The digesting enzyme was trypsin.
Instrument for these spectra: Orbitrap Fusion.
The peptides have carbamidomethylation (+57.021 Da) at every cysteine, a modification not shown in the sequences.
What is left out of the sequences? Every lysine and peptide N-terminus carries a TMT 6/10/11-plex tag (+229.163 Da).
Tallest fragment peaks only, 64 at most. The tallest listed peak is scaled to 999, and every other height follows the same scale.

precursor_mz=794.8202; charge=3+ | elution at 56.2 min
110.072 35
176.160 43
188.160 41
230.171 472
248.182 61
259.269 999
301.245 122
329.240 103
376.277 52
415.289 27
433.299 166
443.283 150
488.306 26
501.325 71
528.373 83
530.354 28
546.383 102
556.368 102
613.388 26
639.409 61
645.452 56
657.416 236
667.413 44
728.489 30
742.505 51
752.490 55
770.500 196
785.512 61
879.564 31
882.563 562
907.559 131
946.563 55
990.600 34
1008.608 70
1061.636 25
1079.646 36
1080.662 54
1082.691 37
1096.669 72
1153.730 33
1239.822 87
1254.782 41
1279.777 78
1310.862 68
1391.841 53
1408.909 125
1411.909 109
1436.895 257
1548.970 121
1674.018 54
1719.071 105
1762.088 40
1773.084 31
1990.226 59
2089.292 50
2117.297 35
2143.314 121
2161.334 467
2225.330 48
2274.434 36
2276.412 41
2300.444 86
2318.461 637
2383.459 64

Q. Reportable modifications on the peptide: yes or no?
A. Yes, the peptide is modified: oxidation on M12.

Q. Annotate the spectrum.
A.
376.277: y1 +K
433.299: y2 +G
546.383: y3 +I
645.452: y4 +V
946.563: y7 +PGM(+15.99)
329.240: b1 +V
443.283: b2 +N
556.368: b3 +I
657.416: b4 +T
770.500: b5 +I
907.559: b6 +H
1008.608: b7 +T
1079.646: b8 +A
1436.895: b9 +K
728.489: y5-CH4SO
785.512: y6-CH4SO
882.563: y7-CH4SO
1239.822: y8-CH4SO
1310.862: y9-CH4SO
1411.909: y10-CH4SO
1548.970: y11-CH4SO
1990.226: y15-CH4SO
639.409: b4-H2O
752.490: b5-H2O
990.600: b7-H2O
1061.636: b8-H2O
1674.018: b12-CH4SO
1773.084: b13-CH4SO
301.245: a1
415.289: a2
528.373: a3
742.505: a5
879.564: a6
1408.909: a9
530.354: int(TAK)
667.413: int(HTAK)
110.072: imm H
230.171: cleaved tag

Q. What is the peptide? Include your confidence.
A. VNITIHTAKPGM(+15.99)VIGK (99%)

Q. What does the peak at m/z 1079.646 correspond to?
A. The signal at m/z 1079.646 is annotated b8: the first 8 residues (VNITIHTA), charge 1+.

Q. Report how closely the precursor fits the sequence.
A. Calculated m/z: 794.8218; error: -2.1 ppm.

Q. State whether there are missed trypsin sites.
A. No missed sites.